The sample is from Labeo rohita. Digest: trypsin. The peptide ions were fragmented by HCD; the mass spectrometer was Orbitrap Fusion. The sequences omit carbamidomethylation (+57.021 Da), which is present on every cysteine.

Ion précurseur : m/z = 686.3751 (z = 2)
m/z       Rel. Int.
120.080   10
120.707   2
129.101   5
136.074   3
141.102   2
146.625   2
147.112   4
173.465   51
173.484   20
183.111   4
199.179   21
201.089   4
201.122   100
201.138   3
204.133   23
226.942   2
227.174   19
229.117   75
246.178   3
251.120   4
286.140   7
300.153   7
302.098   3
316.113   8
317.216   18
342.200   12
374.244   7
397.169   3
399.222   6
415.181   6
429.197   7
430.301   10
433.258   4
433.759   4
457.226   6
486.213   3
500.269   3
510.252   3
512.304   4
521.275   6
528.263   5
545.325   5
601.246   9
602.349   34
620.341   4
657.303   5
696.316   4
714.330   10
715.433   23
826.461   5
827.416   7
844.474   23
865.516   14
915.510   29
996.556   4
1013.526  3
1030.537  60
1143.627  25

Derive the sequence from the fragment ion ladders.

The precursor m/z of 686.3751 at charge 2+ translates to a neutral mass of 1370.736 Da.

Reading the y ions from the C-terminus, with water plus a proton (19.018) as the start:
y1 147.112: +128.094 = K
y2 204.133: +57.021 = G
y3 317.216: +113.083 = L/I
y4 430.301: +113.085 = L/I
y5 545.325: +115.024 = D
y6 602.349: +57.024 = G
y7 715.433: +113.084 = L/I
y8 844.474: +129.041 = E
y9 915.510: +71.036 = A
y10 1030.537: +115.027 = perhaps D
y11 1143.627: +113.090 = L/I
Gap between the last y ion and the whole peptide (MH+): 228.12 = a gap that may be D + L/I, or E + V (this step gives no order)

b fragments, read from the N-terminus, starting with one proton (1.007):
b2 229.117: +228.110 = a gap that may be D + L/I, or E + V, or M + P (this step gives no order)
b3 342.200: +113.083 = L/I
b4 457.226: +115.026 = perhaps D
b5 528.263: +71.037 = A
b6 657.303: +129.040 = E
b8 827.416: +170.113 = a gap that may be A + V, or G + L/I (this step gives no order)

Reading, N- to C-terminus: (228.110 Da)L(115.026 Da)AELGDLLGK (unresolved stretches are given as masses). Read L as L or I.

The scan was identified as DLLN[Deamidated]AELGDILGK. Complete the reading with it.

228.110 = DL (calculated 228.111)
115.026 = N[Deamidated] (calculated 115.027)
Whole peptide: calculated 1370.729 Da, measured 1370.736.

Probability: 0.99
Matched peaks:
| m/z | ion |
|---|---|
| 201.122 | a2 |
| 229.117 | b2 |
| 1030.537 | y10 |
| 602.349 | y6 |
| 915.510 | y9 |
| 1143.627 | y11 |
| 844.474 | y8 |
| 204.133 | y2 |
| 715.433 | y7 |
| 199.179 | int(LL-CO) |
| 227.174 | int(LL) |
| 317.216 | y3 |
| 342.200 | b3 |
| 430.301 | y4 |
| 316.113 | int(N[Deamidated]AE) |
| 429.197 | int(LN[Deamidated]AE) |
| 827.416 | b8 |
| 300.153 | int(LN[Deamidated]A) |
| 286.140 | int(LGD) |
| 415.181 | int(ELGD) |
| 457.226 | b4 |
| 399.222 | int(LGDI) |
| 826.461 | y8-H2O |
| 528.263 | b5 |
| 657.303 | b6 |
| 129.101 | y1-H2O |
| 545.325 | y5 |
| 147.112 | y1 |
| 620.341 | y12-NH3(2+) |
| 500.269 | a5 |
| 510.252 | b5-H2O |